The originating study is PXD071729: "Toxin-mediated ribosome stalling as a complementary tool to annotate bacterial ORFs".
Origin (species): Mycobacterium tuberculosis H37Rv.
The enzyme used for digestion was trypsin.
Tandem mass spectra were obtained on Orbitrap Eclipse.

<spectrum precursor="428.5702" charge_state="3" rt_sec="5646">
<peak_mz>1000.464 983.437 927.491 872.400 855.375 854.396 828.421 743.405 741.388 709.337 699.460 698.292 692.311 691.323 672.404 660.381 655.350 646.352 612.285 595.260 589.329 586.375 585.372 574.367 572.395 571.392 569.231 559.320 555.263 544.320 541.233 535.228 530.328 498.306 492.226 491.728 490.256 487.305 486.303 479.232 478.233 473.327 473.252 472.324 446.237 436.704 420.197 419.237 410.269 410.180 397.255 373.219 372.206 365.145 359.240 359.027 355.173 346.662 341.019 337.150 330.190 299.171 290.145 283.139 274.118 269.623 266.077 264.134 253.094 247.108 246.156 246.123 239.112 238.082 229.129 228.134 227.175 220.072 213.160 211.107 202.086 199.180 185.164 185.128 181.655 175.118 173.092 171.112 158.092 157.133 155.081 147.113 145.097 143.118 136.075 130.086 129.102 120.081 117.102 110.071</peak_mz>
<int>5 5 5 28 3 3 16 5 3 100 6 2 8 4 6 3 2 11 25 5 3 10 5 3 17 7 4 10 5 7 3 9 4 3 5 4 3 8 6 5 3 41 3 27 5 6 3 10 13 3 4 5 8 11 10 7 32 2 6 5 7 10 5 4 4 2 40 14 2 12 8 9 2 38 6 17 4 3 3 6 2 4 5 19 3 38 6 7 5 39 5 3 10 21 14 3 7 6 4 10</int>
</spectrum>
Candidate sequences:
#1 ALTAVSDQTHIK - 0.90
Modified residues: none | Calculated mass: 1282.6881 Da | Precursor mass error: +0.5 ppm | Bond coverage: 7 of 11 | Taxon: Mycobacterium tuberculosis | Observed mass: 1282.689 Da | Order not fixed by the main ion series: A1-L2, T3-A4, D7-Q8, H10-I11
Peaks accounted for: [(157.133, "a2"), (185.128, "b2"), (828.421, "y7"), (110.071, "Imm-H"), (129.102, "y1-H2O"), (927.491, "y8"), (397.255, "y3"), (147.113, "y1"), (130.086, "y1-NH3"), (498.306, "y4"), (741.388, "y6")]
Likely interfering peptide: IAVQYPGQHDR [z=3] - y1 175.118, y2 290.145, y4 555.263, y5 612.285, y6 709.337, y7 872.400, y8 1000.464